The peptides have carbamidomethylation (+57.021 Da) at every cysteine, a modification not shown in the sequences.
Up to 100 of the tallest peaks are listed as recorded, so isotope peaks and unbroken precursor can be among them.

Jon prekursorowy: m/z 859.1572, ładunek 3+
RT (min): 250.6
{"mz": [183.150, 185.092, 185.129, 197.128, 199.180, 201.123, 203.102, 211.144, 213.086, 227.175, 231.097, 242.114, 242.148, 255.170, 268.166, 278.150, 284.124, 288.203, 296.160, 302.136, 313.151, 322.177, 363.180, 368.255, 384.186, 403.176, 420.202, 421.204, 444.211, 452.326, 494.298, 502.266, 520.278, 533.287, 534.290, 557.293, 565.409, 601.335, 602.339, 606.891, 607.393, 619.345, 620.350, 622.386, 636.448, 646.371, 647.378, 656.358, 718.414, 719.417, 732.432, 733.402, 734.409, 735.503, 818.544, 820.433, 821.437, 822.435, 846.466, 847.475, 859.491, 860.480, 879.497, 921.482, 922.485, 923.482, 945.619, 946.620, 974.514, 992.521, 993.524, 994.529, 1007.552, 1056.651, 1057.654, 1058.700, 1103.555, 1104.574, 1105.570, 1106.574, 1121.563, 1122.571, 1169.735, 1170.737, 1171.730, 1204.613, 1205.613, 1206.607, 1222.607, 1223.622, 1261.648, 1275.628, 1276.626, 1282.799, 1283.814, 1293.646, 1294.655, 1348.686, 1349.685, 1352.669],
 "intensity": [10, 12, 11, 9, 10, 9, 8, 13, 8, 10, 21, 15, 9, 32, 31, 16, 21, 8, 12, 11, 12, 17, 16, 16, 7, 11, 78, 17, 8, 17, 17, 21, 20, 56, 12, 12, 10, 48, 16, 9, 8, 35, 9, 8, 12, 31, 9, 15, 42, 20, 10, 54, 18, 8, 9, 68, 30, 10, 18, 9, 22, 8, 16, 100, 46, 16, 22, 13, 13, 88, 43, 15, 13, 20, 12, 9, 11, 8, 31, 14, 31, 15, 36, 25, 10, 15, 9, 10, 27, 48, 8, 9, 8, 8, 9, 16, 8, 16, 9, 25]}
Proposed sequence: [Gln->pyro-Glu]-QLPPTVVKPLILATEATSSLLGGMR 0.99
Elemental formula: C116H199N29O34S; Precursor error: +1.7 ppm; Matched intensity: 70%; Backbone bonds with an ion: 17 of 24; Protein: Autophagy-related protein 2 homolog A (ATG2A, Q2TAZ0); Location: 1892-1916
Fragment annotation: y3+ = 363.180, y4+ = 420.202, y5+ = 533.287, y6+ = 646.371, y7+ = 733.402, y8+ = 820.433, y9+ = 921.482, y10+ = 992.521, y11+ = 1121.563, y12+ = 1222.607, y13+ = 1293.646, b3+ = 322.177, b5+ = 520.278, b6+ = 619.345, b7+ = 718.414, b10+ = 1056.651, b11+ = 1169.735, y4-NH3+ = 403.176, y10-H2O+ = 974.514, y11-H2O+ = 1103.555, y13-H2O+ = 1275.628, b5-H2O+ = 502.266, b6-H2O+ = 601.335, a2+ = 197.128, internal LP-CO = 183.150, internal LA = 185.129, internal LI-CO = 199.180, internal TV = 201.123, internal TE-CO = 203.102, internal LP = 211.144, internal TE-H2O = 213.086, internal LI = 227.175, internal TE = 231.097, internal PPT-H2O = 278.150, internal ATE-H2O = 284.124, internal PPT = 296.160, internal ATE = 302.136, internal KPLI = 452.326, internal PPTVV = 494.298, y4+ iso1 = 421.204, y5+ iso1 = 534.290, b6-H2O+ iso1 = 602.339, b6+ iso1 = 620.350, y6+ iso1 = 647.378, b7+ iso1 = 719.417, y7+ iso1 = 734.409, y8+ iso1 = 821.437, y8+ iso2 = 822.435, y9+ iso1 = 922.485, y9+ iso2 = 923.482, y10+ iso1 = 993.524, y10+ iso2 = 994.529, b10+ iso1 = 1057.654, y11+ iso1 = 1122.571, b11+ iso1 = 1170.737, y13-H2O+ iso1 = 1276.626, y13+ iso1 = 1294.655

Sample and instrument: Taxon: Homo sapiens. Experimental condition: material: cell line; strain: OVCAR5. Proteolysis was carried out with trypsin. Acquired with HCD fragmentation.